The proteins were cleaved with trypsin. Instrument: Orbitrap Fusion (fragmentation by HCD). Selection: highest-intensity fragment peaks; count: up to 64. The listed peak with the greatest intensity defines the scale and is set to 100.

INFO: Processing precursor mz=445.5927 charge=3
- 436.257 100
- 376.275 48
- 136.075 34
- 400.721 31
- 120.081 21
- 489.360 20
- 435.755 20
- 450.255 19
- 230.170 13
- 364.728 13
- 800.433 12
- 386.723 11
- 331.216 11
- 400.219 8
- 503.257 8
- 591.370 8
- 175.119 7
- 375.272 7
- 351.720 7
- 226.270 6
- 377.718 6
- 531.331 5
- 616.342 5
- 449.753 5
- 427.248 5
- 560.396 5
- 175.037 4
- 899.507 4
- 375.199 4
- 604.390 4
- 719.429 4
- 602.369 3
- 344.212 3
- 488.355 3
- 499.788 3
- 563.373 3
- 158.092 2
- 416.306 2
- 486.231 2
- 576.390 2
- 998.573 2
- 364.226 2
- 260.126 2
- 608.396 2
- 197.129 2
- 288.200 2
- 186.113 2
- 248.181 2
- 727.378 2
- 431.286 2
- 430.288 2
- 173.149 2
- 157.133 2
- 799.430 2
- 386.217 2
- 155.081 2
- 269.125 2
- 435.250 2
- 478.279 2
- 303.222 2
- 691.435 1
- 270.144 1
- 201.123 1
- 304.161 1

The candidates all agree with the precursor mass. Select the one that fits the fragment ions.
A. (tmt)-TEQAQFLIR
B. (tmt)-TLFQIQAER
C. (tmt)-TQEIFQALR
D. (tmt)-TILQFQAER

B, that is, (tmt)-TLFQIQAER. Matched b and y fragment ions: 3 for A, 8 for B, 3 for C and 5 for D.

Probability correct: 99%
Interpreted peaks: 120.081 immonium F | 158.092 y(1)-NH3 | 175.119 y(1) | 230.170 tag ion | 303.222 a(1) | 304.161 y(2) | 331.216 b(1) | 375.199 y(3) | 416.306 a(2) | 486.231 y(4)-NH3 | 503.257 y(4) | 563.373 a(3) | 591.370 b(3) | 616.342 y(5) | 691.435 a(4) | 719.429 b(4) | 727.378 y(6)-NH3